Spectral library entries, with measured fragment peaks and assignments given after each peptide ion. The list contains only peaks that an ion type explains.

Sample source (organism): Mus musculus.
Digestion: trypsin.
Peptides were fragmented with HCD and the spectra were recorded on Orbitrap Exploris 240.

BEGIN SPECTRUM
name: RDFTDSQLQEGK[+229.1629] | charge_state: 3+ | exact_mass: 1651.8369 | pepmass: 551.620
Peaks
[230.1692, 586][whole tag] [242.1496, 94][internal QL] [272.1349, 96][b2+] [336.6990, 126][y4-H2O++] [376.2761, 339][y1+] [419.2030, 113][b3+] [433.3000, 937][y2+] [502.2402, 74][b4-H2O+]
[520.2511, 161][b4+] [544.3325, 124][y3-H2O+] [562.3423, 919][y3+] [618.2508, 84][b5-NH3+] [635.2776, 966][b5+] [672.3904, 87][y4-H2O+] [673.3734, 390][y4-NH3+] [690.3996, 424][y4+]
[694.3144, 61][a6+] [704.2983, 206][b6-H2O+] [722.3088, 334][b6+] [803.4850, 89][y5+] [822.3732, 530][a7+] [832.3573, 84][b7-H2O+] [833.3444, 63][b7-NH3+] [850.3681, 999][b7+]
[935.4570, 347][a8+] [963.4531, 148][b8+]
END SPECTRUM
Chance of being right: 99%

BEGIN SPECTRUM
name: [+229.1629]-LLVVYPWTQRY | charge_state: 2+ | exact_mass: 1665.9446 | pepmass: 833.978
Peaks
[136.0754, 409][Y immonium] [230.1133, 73][internal TQ] [230.1696, 999][whole tag] [256.1439, 67][internal PW-CO] [284.1387, 78][internal PW] [315.2587, 335][a1+] [321.1546, 63][y2-NH3+] [343.2537, 658][b1+]
[385.1863, 58][internal PWT] [428.3427, 98][a2+] [456.3375, 601][b2+] [527.4098, 84][a3+] [555.4056, 615][b3+] [654.4736, 627][b4+] [789.5414, 72][a5+] [817.5370, 475][b5+]
[850.4185, 363][y6+] [996.4553, 82][y7-NH3+] [1013.4808, 254][y7+] [1112.5502, 336][y8+] [1211.6198, 315][y9+] [1324.7028, 430][y10+]
END SPECTRUM
Chance of being right: 99%